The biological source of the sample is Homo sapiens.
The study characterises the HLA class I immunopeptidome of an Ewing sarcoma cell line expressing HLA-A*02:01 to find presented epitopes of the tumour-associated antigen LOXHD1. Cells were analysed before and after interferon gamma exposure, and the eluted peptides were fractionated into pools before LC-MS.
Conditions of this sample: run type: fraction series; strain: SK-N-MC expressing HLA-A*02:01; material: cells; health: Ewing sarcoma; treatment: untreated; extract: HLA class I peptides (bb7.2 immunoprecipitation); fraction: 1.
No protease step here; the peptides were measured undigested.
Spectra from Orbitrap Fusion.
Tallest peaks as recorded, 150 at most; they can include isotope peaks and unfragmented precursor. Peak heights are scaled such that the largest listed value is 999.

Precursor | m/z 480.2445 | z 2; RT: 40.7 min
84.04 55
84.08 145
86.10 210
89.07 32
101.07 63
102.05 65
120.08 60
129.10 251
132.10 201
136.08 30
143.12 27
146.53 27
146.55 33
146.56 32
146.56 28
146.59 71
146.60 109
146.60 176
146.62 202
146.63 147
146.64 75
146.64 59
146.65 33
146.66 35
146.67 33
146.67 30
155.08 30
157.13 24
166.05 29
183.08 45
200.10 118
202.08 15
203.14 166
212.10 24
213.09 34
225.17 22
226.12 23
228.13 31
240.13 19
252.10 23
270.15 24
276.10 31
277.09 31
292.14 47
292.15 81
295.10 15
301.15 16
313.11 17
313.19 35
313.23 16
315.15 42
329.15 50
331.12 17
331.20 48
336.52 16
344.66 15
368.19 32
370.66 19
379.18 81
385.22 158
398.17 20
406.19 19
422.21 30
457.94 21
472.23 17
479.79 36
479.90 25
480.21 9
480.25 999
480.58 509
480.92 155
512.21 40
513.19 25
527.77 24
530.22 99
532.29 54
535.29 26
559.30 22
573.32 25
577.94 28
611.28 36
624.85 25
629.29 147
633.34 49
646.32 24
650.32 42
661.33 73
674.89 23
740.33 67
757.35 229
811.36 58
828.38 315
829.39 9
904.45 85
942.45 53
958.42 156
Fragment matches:
132.10,y1+ +L
203.14,y2+ +A
331.20,y3+ +Q
200.10,b2+ +AQ
329.15,b3+ +E
530.22,b5+ +SN
629.29,b6+ +V
757.35,b7+ +Q
828.38,b8+ +A
313.19,y3-H2O+
183.08,b2-NH3+
398.17,b4-H2O+
512.21,b5-H2O+
513.19,b5-NH3+
611.28,b6-H2O+
740.33,b7-NH3+
811.36,b8-NH3+
301.15,a3+
313.11,internal-ESN-H2O
331.12,internal-ESN
84.04,E-H2O immonium
86.10,L/I immonium
101.07,Q immonium
102.05,E immonium
829.39,b8+ M+1
Putative peptide: AQESNVQAL [99%]
Modifications: none
Chemical formula: C39H66N12O16
Calculated monoisotopic mass: 958.4720 Da
Error: +2.6 ppm
Intensity explained: 30%
From protein: NBAS subunit of NRZ tethering complex (NBAS, A2RRP1)
Protein positions: 733-741
Taxon: Homo sapiens